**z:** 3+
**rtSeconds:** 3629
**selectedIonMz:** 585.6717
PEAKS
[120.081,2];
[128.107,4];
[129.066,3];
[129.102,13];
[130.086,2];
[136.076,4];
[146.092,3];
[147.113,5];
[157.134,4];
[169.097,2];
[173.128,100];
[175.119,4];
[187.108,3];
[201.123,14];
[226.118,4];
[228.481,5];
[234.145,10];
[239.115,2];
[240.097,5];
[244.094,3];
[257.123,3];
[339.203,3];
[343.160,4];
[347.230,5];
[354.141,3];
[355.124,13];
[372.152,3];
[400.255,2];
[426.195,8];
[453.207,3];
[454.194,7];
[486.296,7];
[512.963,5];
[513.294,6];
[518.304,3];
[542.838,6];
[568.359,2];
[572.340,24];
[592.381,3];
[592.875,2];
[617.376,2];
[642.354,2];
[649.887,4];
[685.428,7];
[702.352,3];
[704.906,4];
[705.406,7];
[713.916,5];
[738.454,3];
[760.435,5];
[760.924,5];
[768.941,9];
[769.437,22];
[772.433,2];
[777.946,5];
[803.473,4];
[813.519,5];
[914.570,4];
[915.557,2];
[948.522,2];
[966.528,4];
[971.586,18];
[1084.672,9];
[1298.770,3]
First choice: SIQQDVLGTKLPQLSK
Estimated probability: 0.99
Lower-ranked matches: none found
Modifications: none
Molecular formula: C77H135N21O25
Calculated mass: 1753.9938 Da
Precursor error: -0.3 ppm
Share of listed intensity explained: 70%
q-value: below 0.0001
Neutral mass: 1753.993 Da
Annotation: 129.102 (y1-H2O), 130.086 (y1-NH3), 147.113 (y1), 173.128 (a2), 201.123 (b2), 226.118 (internal PQ), 234.145 (y2), 244.094 (internal QD), 257.123 (internal QQ), 339.203 (internal LPQ), 343.160 (internal QDV), 347.230 (y3), 372.152 (internal QQD), 400.255 (internal LGTK), 486.296 (y9 2+), 542.838 (y10 2+), 572.340 (y5), 592.381 (y11 2+), 649.887 (y12 2+), 685.428 (y6), 705.406 (y13-NH3 2+), 713.916 (y13 2+), 768.941 (y14-H2O 2+), 769.437 (y14-NH3 2+), 777.946 (y14 2+), 813.519 (y7), 914.570 (y8), 971.586 (y9), 1084.672 (y10), 1298.770 (y12)

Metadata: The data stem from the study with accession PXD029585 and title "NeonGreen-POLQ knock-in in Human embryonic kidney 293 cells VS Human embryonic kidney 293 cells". Sample: Homo sapiens. Peptides were produced with trypsin as the protease. Mass spectrometer: Orbitrap Exploris 480. Fragmentation method: HCD.